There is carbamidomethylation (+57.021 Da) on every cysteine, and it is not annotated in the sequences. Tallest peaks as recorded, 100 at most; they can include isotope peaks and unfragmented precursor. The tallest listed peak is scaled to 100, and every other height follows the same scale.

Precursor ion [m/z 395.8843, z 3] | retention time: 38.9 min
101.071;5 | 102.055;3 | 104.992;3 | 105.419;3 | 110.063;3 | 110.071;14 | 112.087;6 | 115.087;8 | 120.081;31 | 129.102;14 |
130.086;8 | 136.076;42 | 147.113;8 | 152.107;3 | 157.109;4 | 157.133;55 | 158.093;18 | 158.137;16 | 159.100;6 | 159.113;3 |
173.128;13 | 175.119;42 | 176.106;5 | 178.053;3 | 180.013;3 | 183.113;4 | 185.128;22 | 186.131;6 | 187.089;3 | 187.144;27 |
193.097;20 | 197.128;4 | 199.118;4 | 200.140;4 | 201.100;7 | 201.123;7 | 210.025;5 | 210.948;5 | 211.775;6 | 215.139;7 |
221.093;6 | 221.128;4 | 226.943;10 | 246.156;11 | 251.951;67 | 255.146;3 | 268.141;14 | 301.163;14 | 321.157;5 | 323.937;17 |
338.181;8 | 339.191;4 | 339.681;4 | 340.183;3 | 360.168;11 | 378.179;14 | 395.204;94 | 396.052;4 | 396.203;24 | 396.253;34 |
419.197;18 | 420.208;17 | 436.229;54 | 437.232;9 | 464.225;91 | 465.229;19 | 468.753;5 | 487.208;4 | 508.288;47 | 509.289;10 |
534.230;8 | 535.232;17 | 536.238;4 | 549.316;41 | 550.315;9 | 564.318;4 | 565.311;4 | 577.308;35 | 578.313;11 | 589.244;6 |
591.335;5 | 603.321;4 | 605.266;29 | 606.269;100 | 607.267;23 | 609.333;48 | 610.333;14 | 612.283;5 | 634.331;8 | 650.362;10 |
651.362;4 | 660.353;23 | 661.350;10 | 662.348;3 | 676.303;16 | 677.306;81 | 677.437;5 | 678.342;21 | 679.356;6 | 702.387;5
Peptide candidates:
- RSGYITIGYR [0.99]
Mods: none
Chemical formula: C53H84N16O15
Error: +0.7 ppm
Intensity explained: 33%
Cleavages seen: 6 of 9
Order taken from the database: R1-G3, I7-G8
Matched peaks: 112.087 = Imm-R-NH3 | 136.076 = Imm-Y | 157.109 = y1-H2O | 158.093 = y1-NH3 | 175.119 = y1 | 301.163 = b3 | 321.157 = y2-NH3 | 338.181 = y2 | 339.681 = b6++ | 378.179 = y3-NH3 | 436.229 = a4 | 437.232 = a4 iso1 | 464.225 = b4 | 465.229 = b4 iso1 | 508.288 = y4 | 509.289 = y4 iso1 | 549.316 = a5 | 550.315 = a5 iso1 | 577.308 = b5 | 578.313 = b5 iso1 | 609.333 = y5 | 610.333 = y5 iso1

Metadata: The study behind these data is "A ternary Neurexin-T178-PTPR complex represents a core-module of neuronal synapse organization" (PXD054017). The study's record names Mus musculus and Rattus norvegicus. Protein cleavage by trypsin.